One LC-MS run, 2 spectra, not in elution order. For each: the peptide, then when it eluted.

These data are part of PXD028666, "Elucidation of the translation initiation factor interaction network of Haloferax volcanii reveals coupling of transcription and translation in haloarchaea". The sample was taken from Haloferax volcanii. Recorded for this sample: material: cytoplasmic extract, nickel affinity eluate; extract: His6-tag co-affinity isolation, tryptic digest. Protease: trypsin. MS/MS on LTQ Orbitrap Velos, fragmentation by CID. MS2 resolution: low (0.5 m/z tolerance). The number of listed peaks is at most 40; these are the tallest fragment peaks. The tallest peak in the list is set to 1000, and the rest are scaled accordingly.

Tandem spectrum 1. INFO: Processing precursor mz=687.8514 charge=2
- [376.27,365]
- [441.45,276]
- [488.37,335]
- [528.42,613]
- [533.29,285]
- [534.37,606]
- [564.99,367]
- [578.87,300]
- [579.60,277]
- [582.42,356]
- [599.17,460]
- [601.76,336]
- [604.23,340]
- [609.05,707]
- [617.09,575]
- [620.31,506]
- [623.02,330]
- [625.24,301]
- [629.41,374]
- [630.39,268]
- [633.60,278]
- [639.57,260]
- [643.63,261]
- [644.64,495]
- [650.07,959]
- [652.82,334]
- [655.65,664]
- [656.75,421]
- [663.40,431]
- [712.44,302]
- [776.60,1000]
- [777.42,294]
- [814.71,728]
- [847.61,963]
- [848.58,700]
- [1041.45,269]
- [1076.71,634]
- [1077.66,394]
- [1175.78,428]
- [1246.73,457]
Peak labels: 376.27 (y(3)) | 528.42 (b(5)) | 534.37 (y(5)) | 579.60 (y(11)-H2O 2+) | 663.40 (y(6)) | 712.44 (b(7)) | 776.60 (y(7)) | 777.42 (y(7) M+1) | 847.61 (y(8)) | 1076.71 (y(10)) | 1077.66 (y(10) M+1) | 1175.78 (y(11)) | 1246.73 (y(12))
Putative peptide: KAVNDALESANSR, probability 99%
Elution time: 25.1 minutes

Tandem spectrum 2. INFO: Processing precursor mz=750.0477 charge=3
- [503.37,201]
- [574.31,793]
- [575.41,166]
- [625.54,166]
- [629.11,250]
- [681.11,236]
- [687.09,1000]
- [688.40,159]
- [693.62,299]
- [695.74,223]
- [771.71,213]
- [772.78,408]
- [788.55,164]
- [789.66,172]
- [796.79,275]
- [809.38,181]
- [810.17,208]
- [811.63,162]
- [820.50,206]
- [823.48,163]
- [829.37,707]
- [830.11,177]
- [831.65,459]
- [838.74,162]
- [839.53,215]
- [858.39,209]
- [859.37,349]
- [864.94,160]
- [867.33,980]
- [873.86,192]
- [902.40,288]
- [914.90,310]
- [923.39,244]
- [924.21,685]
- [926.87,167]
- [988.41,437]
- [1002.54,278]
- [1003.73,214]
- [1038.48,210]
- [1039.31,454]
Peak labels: 503.37 (y(5)) | 574.31 (y(6)) | 575.41 (y(6) M+1) | 629.11 (y(13) 2+) | 687.09 (y(7)) | 693.62 (y(14) 2+) | 695.74 (b(13) 2+) | 788.55 (y(8)) | 809.38 (y(16) 2+) | 859.37 (y(9)) | 867.33 (y(17) 2+) | 873.86 (b(17) 2+) | 923.39 (y(18) 2+) | 988.41 (y(19) 2+) | 1038.48 (y(20) 2+)
Putative peptide: TATEIDTMEIRGAATIADAAAR, probability 99%
Elution time: 92.4 minutes